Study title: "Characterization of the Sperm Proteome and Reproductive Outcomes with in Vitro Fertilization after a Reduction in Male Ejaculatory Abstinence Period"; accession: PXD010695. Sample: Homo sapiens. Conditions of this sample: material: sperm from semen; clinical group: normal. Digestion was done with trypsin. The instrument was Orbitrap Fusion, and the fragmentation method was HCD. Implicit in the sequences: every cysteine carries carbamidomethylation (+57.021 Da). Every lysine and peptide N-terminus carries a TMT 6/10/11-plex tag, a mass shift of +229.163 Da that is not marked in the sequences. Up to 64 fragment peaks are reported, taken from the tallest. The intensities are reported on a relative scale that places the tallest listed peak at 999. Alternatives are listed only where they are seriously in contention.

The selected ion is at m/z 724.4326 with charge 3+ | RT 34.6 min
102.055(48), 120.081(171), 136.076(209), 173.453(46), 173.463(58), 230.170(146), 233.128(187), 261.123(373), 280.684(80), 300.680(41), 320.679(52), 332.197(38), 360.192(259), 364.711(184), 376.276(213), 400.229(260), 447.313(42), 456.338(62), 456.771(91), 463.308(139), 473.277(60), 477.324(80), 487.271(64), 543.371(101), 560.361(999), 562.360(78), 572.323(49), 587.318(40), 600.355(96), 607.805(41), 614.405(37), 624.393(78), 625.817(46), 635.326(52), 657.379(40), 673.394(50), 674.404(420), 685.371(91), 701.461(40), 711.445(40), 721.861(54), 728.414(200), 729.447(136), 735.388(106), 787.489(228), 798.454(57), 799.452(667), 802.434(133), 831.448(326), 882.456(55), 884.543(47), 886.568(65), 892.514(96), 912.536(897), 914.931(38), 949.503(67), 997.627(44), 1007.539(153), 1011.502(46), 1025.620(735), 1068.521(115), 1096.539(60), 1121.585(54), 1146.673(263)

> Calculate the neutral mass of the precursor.
2170.276 Da = 3 × (m/z − 1.00728).

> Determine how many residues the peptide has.
It has 15 residues.

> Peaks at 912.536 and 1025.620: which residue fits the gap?
A difference of 113.084 is observed; it matches leucine or isoleucine (L/I), residue mass 113.084.

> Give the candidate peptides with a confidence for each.
EQLQALIPYVLNPSK (very strong)

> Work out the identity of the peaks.
560.361 → y3+
912.536 → b6+
1025.620 → b7+
799.452 → b5+
674.404 → y4+
261.123 → PY internal
1146.673 → y8+
360.192 → PYV internal
787.489 → y5+
376.276 → y1+
136.076 → imm Y
728.414 → b4+
233.128 → PY-CO internal
230.170 → intact tag
463.308 → y2+
600.355 → b3+
280.684 → y3++
487.271 → b2+
473.277 → IPYV internal
102.055 → imm E
884.543 → a6+
997.627 → a7+
587.318 → PYVLN internal
657.379 → y4-NH3+

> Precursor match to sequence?
Taking 724.4329 as the calculated m/z, the error equals -0.4 ppm.